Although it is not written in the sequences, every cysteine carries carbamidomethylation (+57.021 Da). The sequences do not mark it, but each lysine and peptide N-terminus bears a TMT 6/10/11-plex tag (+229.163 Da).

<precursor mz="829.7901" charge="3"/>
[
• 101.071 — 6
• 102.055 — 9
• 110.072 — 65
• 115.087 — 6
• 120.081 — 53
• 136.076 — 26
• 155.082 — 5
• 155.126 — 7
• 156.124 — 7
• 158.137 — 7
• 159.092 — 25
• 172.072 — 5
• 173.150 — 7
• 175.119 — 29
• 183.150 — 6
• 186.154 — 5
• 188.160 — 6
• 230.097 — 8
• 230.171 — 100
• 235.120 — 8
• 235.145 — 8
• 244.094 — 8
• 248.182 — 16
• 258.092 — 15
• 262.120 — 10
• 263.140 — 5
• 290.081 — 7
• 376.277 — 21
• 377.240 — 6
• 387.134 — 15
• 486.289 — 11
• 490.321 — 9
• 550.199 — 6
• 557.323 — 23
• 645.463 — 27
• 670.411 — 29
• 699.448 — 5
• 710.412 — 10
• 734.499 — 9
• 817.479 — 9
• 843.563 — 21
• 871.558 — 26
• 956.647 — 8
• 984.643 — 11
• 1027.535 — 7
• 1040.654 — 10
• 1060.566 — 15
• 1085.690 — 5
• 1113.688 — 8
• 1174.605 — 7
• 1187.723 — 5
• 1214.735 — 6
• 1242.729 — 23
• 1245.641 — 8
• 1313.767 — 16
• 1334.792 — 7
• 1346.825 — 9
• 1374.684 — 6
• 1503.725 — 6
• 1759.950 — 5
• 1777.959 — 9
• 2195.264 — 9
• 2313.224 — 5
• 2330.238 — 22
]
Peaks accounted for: {"y1 +R": 175.119, "y5": 710.412, "y8 +TSE": 1027.535, "y9 +F": 1174.605, "y10 +A": 1245.641, "y11 +E": 1374.684, "y12 +E": 1503.725, "b1 +F": 377.240, "b2 +K": 734.499, "b3 +H": 871.558, "b4 +L": 984.643, "b5 +E": 1113.688, "b6 +E": 1242.729, "b7 +A": 1313.767, "b11": 1777.959, "b11-H2O": 1759.950, "a3": 843.563, "a4": 956.647, "a5": 1085.690, "a6": 1214.735, "imm(E)": 102.055, "imm(H)": 110.072, "imm(F)": 120.081, "imm(W)": 159.092, "intact tag": 230.171}
Match: FKHLEEAFTSEHWLVR, very strong
Elemental formula: C111[13C]8H177N27[15N]2O29; Intensity explained: 53%; Cleavages seen: 10 of 15; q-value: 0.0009; Protein match: Dolichyl-diphosphooligosaccharide--protein glycosyltransferase subunit STT3B (STT3B, Q8TCJ2); Position in protein: 753-768; Observed mass: 2486.348 Da; Residues whose order the peaks leave open: T9-E11, H12-V15

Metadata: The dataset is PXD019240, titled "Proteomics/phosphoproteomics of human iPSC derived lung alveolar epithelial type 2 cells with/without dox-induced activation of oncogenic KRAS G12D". The sample is from Homo sapiens. Experimental condition: strain: iPSC line with NKX2-1 GFP and SFTPC tdTomato reporters; material: iPSC-derived alveolar epithelial type 2 cells; genotype: doxycycline-inducible KRAS G12D in AAVS1; extract: whole proteome; tmt mix: doxycycline vs vehicle. Protein cleavage by trypsin. Instrument for these spectra: Q Exactive HF-X. The peak lists were processed by MaxQuant, which moves fragments of known charge to their 1+ m/z.